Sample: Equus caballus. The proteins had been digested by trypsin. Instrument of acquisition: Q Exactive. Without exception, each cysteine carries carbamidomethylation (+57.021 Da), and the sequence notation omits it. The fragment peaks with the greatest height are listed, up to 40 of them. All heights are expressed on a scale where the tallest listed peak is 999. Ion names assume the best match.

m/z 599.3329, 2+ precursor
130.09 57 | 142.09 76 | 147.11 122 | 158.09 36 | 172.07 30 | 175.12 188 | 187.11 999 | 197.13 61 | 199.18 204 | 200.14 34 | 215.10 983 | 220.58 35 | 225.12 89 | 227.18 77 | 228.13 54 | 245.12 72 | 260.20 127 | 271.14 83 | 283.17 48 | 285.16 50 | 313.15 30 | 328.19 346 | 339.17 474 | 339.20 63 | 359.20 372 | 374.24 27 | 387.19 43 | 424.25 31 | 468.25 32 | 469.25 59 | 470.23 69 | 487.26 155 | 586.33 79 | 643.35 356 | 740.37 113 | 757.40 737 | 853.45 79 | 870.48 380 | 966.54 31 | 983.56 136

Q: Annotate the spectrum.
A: [(175.12, "y1 +R"), (359.20, "y3 +PS"), (487.26, "y4 +Q"), (586.33, "y5 +V"), (643.35, "y6 +G"), (757.40, "y7 +N"), (870.48, "y8 +L"), (983.56, "y9 +L"), (215.10, "b2 +DV"), (328.19, "b3 +L"), (158.09, "y1-NH3"), (245.12, "y2-NH3"), (469.25, "y4-H2O"), (470.23, "y4-NH3"), (285.16, "y5-NH3++"), (740.37, "y7-NH3"), (853.45, "y8-NH3"), (966.54, "y9-NH3"), (187.11, "a2"), (172.07, "int(NG)"), (199.18, "int(LL-CO)"), (200.14, "int(LN-CO)"), (227.18, "int(LL)"), (228.13, "int(LN)"), (271.14, "int(NGV)"), (313.15, "int(QPS)")]

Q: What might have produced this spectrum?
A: DVLLNGVQPSR
How sure: high, 99%